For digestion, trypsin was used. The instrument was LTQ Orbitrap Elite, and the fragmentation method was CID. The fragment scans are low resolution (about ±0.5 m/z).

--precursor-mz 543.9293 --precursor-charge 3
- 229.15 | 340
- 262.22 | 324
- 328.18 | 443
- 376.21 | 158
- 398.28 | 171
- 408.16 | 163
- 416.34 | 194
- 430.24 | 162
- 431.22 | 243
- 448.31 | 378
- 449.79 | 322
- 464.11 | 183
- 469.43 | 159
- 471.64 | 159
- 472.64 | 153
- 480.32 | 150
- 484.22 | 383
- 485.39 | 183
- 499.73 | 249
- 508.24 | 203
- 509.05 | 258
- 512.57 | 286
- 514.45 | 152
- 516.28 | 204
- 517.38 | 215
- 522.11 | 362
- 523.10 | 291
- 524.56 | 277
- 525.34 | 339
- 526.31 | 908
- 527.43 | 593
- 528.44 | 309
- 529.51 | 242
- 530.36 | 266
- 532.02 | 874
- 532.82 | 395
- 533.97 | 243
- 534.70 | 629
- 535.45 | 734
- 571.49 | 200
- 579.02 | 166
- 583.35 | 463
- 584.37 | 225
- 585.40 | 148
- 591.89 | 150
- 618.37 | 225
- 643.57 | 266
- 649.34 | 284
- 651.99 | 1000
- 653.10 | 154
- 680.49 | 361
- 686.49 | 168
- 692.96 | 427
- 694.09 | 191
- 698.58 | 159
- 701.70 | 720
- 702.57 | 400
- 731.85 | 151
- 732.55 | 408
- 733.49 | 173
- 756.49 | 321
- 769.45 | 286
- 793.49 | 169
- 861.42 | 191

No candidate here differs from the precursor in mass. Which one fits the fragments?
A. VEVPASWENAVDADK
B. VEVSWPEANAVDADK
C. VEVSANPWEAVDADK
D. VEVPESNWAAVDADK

VEVPASWENAVDADK, listed as A.

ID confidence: very high
Interpreted peaks: [(262.22, "y(2)"), (448.31, "y(4)"), (618.37, "y(6)"), (732.55, "y(7)"), (861.42, "y(8)"), (524.56, "y(9)++"), (651.99, "y(12)++"), (701.70, "y(13)++"), (229.15, "b(2)"), (328.18, "b(3)"), (583.35, "b(6)"), (769.45, "b(7)"), (449.79, "b(8)++"), (591.89, "b(11)++"), (649.34, "b(12)++"), (430.24, "y(4)-H2O"), (431.22, "y(8)++ or y(4)-NH3"), (584.37, "b(6) isotope"), (733.49, "y(7) isotope")]